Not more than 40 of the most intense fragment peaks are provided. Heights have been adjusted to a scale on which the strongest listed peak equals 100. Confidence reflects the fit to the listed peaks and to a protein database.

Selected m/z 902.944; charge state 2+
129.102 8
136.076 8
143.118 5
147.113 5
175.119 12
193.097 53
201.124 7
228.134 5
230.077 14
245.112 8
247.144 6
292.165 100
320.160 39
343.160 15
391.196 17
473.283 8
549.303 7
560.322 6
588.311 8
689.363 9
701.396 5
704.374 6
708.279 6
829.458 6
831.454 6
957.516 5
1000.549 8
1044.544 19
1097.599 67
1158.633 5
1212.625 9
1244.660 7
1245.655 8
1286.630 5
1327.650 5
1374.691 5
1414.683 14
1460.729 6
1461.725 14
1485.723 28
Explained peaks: 147.11: y1, 560.32: y4, 689.36: y5, 1000.55: y8, 1097.60: y9, 549.30: y9²⁺, 1212.63: y10, 1327.65: y11, 1414.68: y12, 1485.72: y13, 320.16: b2, 391.20: b3, 708.28: b6, 129.10: y1-H2O, 193.10: a1, 292.17: a2, 136.08: immonium Y
Peptide: [Carbamidomethyl]-YVASDDPPTIEQWVK - likely, 65%
Observed mass: 1803.873 Da

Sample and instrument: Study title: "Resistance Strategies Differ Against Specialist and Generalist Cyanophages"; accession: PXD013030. Experimental condition: organism: Synechococcus; treatment: cyanophage infection. Protease for the digest: trypsin. Acquisition: HCD on Q Exactive.